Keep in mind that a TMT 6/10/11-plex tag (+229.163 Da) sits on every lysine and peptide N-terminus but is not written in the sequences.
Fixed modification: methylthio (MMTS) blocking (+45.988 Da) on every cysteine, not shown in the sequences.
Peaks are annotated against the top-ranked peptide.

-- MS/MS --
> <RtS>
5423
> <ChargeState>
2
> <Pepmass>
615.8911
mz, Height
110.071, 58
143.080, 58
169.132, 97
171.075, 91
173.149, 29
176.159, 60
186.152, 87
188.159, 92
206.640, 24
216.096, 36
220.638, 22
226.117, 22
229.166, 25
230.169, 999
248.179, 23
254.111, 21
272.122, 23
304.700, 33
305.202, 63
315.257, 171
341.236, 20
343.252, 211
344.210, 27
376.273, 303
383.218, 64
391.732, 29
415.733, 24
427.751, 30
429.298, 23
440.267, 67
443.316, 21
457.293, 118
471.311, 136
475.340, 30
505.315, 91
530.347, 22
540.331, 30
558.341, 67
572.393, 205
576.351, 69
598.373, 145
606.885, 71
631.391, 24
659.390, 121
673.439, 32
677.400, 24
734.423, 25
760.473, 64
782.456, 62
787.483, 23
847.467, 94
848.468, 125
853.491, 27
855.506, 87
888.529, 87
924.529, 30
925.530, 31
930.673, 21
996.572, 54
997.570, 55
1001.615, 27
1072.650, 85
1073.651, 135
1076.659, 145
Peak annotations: tag ion (230.169), a1 (315.257), b1 (343.252), y1 (376.273), a2 (443.316), b2 (471.311), y2 (475.340), a3 (530.347), b3-H2O (540.331), b3 (558.341), y3 (572.393), parent-H2O++ (606.885), a4 (631.391), b4 (659.390), y4 (673.439), y5 (760.473), b6 (855.506), y6 (888.529)
Top hit: IQSTPVK
Est. probability: 0.99
Elemental formula: C50[13C]8H101N11[15N]2O15
Calculated mass: 1229.7749 Da
Matched intensity: 51%
Cleavages seen: 6 of 6
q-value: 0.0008
Observed mass: 1229.768 Da
Order not fixed by the main ion series: none

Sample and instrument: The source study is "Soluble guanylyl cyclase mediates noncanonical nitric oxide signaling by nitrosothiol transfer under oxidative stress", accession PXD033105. The study covers Mus musculus and Rattus norvegicus. The protein sample was treated with trypsin for digestion. Instrument used: Q Exactive HF.